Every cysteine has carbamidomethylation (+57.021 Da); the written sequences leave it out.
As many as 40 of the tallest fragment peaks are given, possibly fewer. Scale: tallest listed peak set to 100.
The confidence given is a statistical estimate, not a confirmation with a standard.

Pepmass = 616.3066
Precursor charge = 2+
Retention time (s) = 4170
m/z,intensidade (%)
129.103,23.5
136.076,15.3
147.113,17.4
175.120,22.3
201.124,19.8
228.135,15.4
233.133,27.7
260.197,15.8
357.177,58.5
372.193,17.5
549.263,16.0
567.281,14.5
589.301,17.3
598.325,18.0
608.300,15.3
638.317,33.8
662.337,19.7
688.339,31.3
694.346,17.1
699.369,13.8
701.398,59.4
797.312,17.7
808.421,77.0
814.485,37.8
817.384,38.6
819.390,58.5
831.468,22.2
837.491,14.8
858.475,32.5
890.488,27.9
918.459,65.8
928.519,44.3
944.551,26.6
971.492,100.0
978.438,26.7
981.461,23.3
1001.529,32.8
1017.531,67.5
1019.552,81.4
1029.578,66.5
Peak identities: 147.113 (y1 +K); 567.281 (y4 +QEY); 638.317 (y5 +A); 808.421 (y7 +GL); 971.492 (y8 +Y); 129.103 (y1-H2O); 549.263 (y4-H2O); 233.133 (a2); 136.076 (imm. Y)
Best candidate: M[+15.9949]LYGLAQEYK (almost certain)
Mods: oxidation on M1
Calculated mass: 1230.5955 Da
Cleavages seen: 5 of 9
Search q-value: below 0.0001
Protein's organism: Toxoplasma gondii
Observed mass: 1230.599 Da
Residues the ladder does not order: M1-L2, G4-L5, Q7-Y9

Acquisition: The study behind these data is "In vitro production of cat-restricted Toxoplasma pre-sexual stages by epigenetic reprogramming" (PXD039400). The study's record names Homo sapiens and Toxoplasma gondii RH. Sample details: strain: RH AP2XII-1 mAID / AP2XI-2 mAID; material: infected human foreskin fibroblast cells; genotype: AP2XII-1 and AP2XI-2 conditional double knockdown (auxin-inducible degron); treatment: indole-3-acetic acid (AP2 depletion); time: 48 h; medium: DMEM with 10% fetal bovine serum. Proteolytic enzyme: trypsin. What were the spectra measured on? Q Exactive HF.